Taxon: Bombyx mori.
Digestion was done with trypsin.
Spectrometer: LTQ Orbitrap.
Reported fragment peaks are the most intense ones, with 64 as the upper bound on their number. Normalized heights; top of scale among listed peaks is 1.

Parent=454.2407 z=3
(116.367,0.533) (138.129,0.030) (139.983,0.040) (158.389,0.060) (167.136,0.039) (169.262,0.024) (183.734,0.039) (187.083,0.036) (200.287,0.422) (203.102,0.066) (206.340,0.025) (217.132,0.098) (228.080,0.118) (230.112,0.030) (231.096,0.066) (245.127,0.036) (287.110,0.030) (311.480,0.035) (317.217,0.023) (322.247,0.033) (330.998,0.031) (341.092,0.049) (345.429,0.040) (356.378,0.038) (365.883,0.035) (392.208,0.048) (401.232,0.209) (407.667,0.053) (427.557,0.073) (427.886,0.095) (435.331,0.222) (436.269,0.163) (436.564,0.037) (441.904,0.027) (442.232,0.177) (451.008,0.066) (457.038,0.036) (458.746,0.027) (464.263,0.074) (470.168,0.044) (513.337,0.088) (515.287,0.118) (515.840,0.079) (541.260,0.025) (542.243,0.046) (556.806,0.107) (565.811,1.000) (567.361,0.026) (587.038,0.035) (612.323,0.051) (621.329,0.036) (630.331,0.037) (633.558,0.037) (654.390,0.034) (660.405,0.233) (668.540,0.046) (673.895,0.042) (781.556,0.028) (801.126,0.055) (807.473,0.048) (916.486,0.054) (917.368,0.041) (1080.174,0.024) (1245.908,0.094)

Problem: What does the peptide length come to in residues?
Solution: Its length is 12 residues.

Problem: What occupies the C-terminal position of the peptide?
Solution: The residue is lysine (K).

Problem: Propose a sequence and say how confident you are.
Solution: TQ[+0.9840]TLDFSLHIGK [99%]

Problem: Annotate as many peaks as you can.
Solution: 203.102 [a2], 231.096 [b2], 317.217 [y3], 401.232 [y7++], 458.746 [y8++], 515.287 [y9++], 542.243 [b5-H2O], 556.806 [y10-H2O++], 565.811 [y10++], 567.361 [y5], 621.329 [y11-H2O++], 630.331 [y11++], 654.390 [y6], 916.486 [y8]

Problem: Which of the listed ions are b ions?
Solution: b2.

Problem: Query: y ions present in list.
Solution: y3, y5, y6, y7, y8, y9, y10 and y11.